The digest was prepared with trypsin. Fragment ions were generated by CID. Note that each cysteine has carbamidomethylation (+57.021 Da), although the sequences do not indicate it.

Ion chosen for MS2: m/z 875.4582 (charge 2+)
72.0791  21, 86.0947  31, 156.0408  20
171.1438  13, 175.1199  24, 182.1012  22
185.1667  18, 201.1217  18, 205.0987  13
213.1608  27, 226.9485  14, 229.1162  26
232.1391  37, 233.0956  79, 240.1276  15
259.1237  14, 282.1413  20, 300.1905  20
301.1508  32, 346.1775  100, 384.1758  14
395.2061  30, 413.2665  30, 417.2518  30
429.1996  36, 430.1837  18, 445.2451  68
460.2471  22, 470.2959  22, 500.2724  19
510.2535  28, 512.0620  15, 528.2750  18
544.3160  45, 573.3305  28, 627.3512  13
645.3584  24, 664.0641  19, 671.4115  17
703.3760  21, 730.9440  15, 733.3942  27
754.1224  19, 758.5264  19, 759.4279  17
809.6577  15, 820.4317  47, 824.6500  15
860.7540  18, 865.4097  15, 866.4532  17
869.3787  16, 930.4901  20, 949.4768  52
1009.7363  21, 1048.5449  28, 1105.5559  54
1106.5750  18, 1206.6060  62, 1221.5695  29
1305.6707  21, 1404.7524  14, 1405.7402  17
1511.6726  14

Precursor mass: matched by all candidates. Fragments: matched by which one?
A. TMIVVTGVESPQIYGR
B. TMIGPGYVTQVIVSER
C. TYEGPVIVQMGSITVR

A, which is TMIVVTGVESPQIYGR.

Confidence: 90%
Identified fragments: Imm-V 72.0791; Imm-L/I 86.0947; y1 175.1199; internal VT 201.1217; a2 205.0987; internal IV 213.1608; y2 232.1391; b2 233.0956; internal VVT 300.1905; b3 346.1775; y3 395.2061; a4 417.2518; b4 445.2451; b5 544.3160; b6-H2O 627.3512; b6 645.3584; y6 733.3942; y14²⁺ 759.4279; y7 820.4317; precursor-H2O²⁺ 866.4532; b9 930.4901; y8 949.4768; y9 1048.5449; y10 1105.5559; y11 1206.6060; y12 1305.6707; y13 1404.7524
Probable co-eluting peptide: EVAEVEEDFQLDGLR/2 at m/z 874.92, with b2 229.1162; b4 429.1996; y4 460.2471; y5 573.3305; y10 1221.5695